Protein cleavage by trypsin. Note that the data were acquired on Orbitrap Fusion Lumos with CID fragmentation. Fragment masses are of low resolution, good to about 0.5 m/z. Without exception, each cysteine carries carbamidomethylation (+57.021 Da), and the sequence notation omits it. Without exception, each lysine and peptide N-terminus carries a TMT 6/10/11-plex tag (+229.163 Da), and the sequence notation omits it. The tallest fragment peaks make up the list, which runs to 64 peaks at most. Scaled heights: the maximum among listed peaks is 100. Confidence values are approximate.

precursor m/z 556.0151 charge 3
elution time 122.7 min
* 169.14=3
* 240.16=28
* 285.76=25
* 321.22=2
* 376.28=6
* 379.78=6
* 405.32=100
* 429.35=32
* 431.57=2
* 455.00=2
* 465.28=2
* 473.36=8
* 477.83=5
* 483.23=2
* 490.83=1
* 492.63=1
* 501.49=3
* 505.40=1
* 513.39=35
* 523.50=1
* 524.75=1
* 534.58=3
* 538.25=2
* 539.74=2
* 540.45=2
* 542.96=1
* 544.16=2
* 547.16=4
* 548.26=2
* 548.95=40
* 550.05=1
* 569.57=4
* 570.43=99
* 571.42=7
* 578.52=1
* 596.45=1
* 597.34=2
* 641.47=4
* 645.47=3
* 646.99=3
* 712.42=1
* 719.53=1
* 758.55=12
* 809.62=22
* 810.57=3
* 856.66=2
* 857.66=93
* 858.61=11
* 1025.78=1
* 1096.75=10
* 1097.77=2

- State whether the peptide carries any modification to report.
  The answer is no.

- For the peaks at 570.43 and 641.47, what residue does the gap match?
  A difference of 71.04 is observed; it matches alanine (A), residue mass 71.04.

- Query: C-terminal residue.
  The residue is lysine (K).

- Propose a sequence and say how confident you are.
  SLASGLVPAAPPK
How sure: firm
Alternative assignments: -

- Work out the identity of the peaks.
  285.76 = y3^2+; 321.22 = y4^2+; 376.28 = y1; 379.78 = b6^2+; 405.32 = y6^2+; 429.35 = b7^2+; 455.00 = y7^2+; 473.36 = y2; 477.83 = b8^2+; 501.49 = b3; 513.39 = b9^2+; 548.95 = b10^2+; 570.43 = y3; 571.42 = y3 isotope; 597.34 = b11^2+; 641.47 = y4; 645.47 = b5; 758.55 = b6; 809.62 = y6; 810.57 = y6 isotope; 857.66 = b7; 858.61 = b7 isotope; 1096.75 = b10; 1097.77 = b10 isotope

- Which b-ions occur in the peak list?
  b3, b5, b6, b7, b8, b9, b10 and b11.

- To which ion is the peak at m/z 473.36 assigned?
  At m/z 473.36 the ion is y2, which denotes the last 2 residues (PK), charge 1+.

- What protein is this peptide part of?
  Microtubule-associated protein 4 (MAP4, P27816), residues 742 to 754.